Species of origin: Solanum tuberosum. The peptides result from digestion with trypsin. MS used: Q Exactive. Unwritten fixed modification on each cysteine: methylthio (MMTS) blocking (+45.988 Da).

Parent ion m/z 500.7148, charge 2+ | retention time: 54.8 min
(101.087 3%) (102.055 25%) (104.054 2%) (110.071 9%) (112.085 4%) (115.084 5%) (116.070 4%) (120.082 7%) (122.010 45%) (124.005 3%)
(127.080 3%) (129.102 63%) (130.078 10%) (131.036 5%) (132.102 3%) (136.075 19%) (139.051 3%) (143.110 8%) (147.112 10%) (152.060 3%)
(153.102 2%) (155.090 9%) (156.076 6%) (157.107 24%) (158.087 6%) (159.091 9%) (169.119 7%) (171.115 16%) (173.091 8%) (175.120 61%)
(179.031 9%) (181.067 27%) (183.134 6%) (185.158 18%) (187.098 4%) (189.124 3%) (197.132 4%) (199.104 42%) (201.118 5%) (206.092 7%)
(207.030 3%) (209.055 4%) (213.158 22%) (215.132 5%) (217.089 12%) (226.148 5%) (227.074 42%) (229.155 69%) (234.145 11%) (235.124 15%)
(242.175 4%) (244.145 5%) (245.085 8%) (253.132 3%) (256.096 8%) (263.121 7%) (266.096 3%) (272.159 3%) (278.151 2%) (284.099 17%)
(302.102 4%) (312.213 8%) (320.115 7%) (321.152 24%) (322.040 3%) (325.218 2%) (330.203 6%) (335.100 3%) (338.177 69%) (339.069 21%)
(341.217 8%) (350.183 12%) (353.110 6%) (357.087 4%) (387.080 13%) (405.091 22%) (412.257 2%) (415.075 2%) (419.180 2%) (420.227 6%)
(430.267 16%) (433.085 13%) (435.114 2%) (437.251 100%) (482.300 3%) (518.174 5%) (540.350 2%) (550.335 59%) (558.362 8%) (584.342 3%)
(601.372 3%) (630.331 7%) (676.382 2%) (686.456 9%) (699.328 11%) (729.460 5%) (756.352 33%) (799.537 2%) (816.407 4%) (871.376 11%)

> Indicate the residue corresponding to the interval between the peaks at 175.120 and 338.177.
It works out to 163.057, which fits tyrosine (Y) (residue mass 163.063).

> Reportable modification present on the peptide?
Negative.

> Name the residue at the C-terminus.
Arginine, R.

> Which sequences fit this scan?
  EDGCIVYR - 99%

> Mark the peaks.
437.251 y_3
338.177 y_2
175.120 y_1
550.335 y_4
756.352 y_6
102.055 a_1
157.107 y_1-H2O
321.152 y_2-NH3
136.075 imm Y
433.085 b_4-H2O
699.328 y_5
871.376 y_7
420.227 y_3-NH3
302.102 b_3
419.180 int GCIV

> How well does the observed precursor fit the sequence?
Computed m/z 500.7150, giving -0.3 ppm error.